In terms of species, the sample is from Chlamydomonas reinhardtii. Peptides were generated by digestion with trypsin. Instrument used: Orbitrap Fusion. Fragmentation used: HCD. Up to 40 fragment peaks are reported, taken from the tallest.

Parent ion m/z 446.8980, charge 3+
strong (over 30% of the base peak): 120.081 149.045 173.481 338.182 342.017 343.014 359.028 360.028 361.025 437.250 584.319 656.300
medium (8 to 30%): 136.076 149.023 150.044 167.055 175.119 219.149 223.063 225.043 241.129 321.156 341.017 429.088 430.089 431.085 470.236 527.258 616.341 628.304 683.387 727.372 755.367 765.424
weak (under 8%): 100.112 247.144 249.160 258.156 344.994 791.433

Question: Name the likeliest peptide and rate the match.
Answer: TRPDGEVFVYR, 99%

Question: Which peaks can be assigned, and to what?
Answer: b6 at 656.300, y4 at 584.319, y3 at 437.250, y2 at 338.182, imm(F) at 120.081, b7 at 755.367, imm(Y) at 136.076, b5 at 527.258, b4 at 470.236, a6 at 628.304, y1 at 175.119, y2-NH3 at 321.156, a7 at 727.372, y5 at 683.387, b2-NH3 at 241.129, b2 at 258.156

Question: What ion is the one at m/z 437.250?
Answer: m/z 437.250 is labelled y3, which refers to the last 3 residues (VYR), charge 1+.

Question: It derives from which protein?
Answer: Plastid lipid-associated protein/fibrillin conserved domain-containing protein (CHLRE_03g197650v5, A0A2K3DYR0), residues 252 to 262.

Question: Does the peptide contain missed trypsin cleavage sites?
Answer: The peptide contains none.

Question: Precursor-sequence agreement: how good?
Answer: The calculated m/z is 446.8982, so the error is -0.5 ppm.